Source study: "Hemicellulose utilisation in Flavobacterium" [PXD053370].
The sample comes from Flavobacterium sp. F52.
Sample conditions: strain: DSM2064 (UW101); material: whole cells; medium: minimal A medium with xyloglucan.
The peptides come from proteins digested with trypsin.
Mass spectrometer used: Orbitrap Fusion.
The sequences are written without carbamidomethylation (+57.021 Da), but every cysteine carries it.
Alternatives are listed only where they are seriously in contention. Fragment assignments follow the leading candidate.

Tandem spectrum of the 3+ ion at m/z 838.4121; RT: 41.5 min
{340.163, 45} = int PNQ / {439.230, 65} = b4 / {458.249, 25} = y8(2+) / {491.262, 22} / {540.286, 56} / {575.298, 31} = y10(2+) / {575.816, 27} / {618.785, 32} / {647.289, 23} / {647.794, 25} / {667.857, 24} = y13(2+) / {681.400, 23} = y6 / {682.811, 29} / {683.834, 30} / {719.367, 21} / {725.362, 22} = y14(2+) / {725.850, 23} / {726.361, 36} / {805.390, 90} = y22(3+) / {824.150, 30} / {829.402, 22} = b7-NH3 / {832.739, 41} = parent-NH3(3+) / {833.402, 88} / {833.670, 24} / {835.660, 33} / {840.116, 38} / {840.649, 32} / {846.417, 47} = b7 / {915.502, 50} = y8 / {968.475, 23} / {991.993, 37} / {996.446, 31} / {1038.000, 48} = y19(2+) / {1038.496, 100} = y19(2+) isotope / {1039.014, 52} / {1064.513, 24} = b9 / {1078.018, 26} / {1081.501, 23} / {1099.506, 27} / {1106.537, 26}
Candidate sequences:
#1 VPNQPYFFAN[+0.9840]GGAAYSFHNLIGK (0.75)
#2 something unlisted (0.25)
Observed mass: 2512.214 Da